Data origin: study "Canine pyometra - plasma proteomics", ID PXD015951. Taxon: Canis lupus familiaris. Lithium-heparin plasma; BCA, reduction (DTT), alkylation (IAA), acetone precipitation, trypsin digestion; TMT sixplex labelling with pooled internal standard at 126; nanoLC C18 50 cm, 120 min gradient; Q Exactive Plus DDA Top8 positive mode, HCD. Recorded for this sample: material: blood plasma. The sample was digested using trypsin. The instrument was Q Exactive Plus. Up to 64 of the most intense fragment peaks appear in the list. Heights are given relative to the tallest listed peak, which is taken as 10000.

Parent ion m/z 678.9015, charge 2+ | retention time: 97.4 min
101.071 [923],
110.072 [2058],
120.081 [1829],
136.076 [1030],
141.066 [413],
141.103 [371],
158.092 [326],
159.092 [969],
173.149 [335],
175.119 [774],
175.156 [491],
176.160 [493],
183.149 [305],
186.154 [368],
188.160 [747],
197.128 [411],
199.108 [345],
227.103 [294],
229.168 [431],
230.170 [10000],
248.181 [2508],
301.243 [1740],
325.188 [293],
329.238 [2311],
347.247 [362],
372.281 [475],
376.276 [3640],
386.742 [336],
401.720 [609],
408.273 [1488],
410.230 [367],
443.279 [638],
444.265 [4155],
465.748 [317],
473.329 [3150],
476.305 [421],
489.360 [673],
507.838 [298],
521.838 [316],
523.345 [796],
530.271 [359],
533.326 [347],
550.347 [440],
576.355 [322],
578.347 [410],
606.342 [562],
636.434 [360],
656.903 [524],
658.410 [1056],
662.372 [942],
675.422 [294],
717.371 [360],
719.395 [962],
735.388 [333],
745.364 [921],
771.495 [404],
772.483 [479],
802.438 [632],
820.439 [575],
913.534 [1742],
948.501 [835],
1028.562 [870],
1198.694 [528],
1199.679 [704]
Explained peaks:
y1 +K(tmt)	376.28
y2 +F	523.35
y6	913.53
y7 +N(deam)	1028.56
b1 +(tmt)-V	329.24
b2 +N(deam)	444.27
b5 +GFS	735.39
b5-H2O	717.37
a1	301.24
imm F	120.08
cleaved tag	230.17
Putative peptide: (tmt)-VN(deam)GFSVFK(tmt) (confidence 99%)
Chemical formula: C59[13C]8H103N11[15N]2O16
Theoretical neutral mass: 1355.7855 Da
Explained intensity: 44%
Species: Canis lupus
Precursor neutral mass: 1355.788 Da
Residues the ladder does not order: G3-S5